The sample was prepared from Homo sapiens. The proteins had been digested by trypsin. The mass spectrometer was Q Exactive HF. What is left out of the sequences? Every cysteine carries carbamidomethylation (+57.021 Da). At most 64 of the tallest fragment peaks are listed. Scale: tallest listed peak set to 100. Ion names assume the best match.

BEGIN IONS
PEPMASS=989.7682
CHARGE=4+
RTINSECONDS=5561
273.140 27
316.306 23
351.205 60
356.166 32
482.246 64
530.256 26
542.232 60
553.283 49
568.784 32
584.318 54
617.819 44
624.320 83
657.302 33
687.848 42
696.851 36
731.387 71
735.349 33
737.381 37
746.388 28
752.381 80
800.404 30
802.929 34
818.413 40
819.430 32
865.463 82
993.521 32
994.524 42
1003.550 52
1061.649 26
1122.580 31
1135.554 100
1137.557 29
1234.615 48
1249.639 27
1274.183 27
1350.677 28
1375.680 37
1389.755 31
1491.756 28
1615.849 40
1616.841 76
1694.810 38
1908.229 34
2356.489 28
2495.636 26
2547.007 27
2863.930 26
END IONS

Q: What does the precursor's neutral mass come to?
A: Using (m/z − 1.00728) × 4, the mass is 3955.044 Da.

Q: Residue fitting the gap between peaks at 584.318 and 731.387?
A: Difference 147.069, in line with phenylalanine (F) (residue mass 147.068).

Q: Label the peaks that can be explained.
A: 351.205 y3 | 482.246 y4 | 553.283 y5 | 584.318 b5 | 617.819 b11²⁺ | 624.320 y6 | 687.848 b13-H2O²⁺ | 696.851 b13²⁺ | 731.387 b6 | 735.349 y7-NH3 | 737.381 b14-H2O²⁺ | 746.388 b14²⁺ | 752.381 y7 | 800.404 b7-H2O | 802.929 b15²⁺ | 818.413 b7 | 865.463 y8 | 993.521 y9 | 1135.554 b10 | 1234.615 b11 | 1249.639 y11 | 1350.677 y12 | 1375.680 b13-NH3 | 1491.756 b14 | 1694.810 y16

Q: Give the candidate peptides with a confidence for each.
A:
- DRNVVFSPYGVASVLAMLQLTTGGETQQQIQAAMGFK [0.99]

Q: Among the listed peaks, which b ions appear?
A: b5, b6, b7, b10, b11, b13, b14 and b15.